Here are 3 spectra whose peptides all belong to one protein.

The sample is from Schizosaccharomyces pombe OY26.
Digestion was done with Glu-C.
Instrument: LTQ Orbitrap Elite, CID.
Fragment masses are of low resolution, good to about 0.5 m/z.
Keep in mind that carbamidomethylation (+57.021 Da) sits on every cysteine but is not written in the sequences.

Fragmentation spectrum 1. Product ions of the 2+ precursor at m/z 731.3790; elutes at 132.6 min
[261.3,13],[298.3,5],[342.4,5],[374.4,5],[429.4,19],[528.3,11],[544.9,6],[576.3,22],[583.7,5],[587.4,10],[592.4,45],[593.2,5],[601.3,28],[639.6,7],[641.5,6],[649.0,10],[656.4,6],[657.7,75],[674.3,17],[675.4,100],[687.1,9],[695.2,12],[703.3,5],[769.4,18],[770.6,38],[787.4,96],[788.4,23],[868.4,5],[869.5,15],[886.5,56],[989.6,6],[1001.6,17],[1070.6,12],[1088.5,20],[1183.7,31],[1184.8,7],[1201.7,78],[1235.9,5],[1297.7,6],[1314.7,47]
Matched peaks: 261.3: y2 +IE | 374.4: y3 +L | 576.3: y5 +DS | 675.4: y6 +V | 989.6: y9 +NSI | 342.4: b3 +LID | 587.4: b5 +MN | 674.3: b6 +S | 787.4: b7 +I | 886.5: b8 +V | 1001.6: b9 +D | 1088.5: b10 +S | 1201.7: b11 +L | 1314.7: b12 +I | 656.4: b6-H2O | 769.4: b7-H2O | 868.4: b8-H2O | 869.5: b8-NH3 | 1070.6: b10-H2O | 1183.7: b11-H2O | 1297.7: b12-NH3 | 1184.8: b11-H2O 13C
What it could be:
1. LIDMNSIVDSLIE [confident]

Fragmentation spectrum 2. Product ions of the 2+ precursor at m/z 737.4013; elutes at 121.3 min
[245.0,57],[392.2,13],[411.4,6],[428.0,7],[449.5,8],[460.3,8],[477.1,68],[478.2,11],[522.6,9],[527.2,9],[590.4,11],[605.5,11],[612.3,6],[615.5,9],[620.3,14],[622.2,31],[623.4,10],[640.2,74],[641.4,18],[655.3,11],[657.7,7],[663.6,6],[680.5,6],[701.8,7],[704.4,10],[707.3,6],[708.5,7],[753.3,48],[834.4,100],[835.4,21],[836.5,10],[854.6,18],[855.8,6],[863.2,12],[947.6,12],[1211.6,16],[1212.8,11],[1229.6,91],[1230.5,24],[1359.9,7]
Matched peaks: 245.0: y2 +PE | 392.2: y3 +F | 620.3: y5 +NN | 834.4: y7 +LT | 947.6: y8 +L | 527.2: b5 | 640.2: b6 +L | 753.3: b7 +L | 854.6: b8 +T | 1229.6: b11 +NNF | 704.4: y6-NH3 | 622.2: b6-H2O | 1211.6: b11-H2O | 612.3: a6 | 641.4: b6 13C | 835.4: y7 13C | 1212.8: b11-H2O 13C | 1230.5: b11 13C
What it could be:
1. ALTQLLLTNNFPE [confident]

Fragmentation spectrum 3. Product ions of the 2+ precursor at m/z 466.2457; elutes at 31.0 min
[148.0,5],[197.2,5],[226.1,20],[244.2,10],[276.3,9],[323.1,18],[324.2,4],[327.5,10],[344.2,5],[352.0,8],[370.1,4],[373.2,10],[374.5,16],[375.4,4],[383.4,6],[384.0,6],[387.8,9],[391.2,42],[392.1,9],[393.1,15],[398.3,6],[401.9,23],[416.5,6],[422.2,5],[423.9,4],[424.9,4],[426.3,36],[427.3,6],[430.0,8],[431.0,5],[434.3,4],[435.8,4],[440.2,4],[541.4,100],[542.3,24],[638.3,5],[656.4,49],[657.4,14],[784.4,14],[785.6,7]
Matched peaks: 148.0: y1 +E | 276.3: y2 +K | 391.2: y3 +D | 426.3: b4 | 541.4: b5 +D | 656.4: b6 +D | 784.4: b7 +K | 373.2: y3-H2O | 197.2: b2-NH3 | 638.3: b6-H2O | 398.3: a4 | 392.1: y3 13C | 427.3: b4 13C | 542.3: b5 13C | 657.4: b6 13C | 785.6: b7 13C
What it could be:
1. GRIVDDKE [confident]

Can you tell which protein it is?
Glutamate synthase [NADH] (glt1, Q9C102).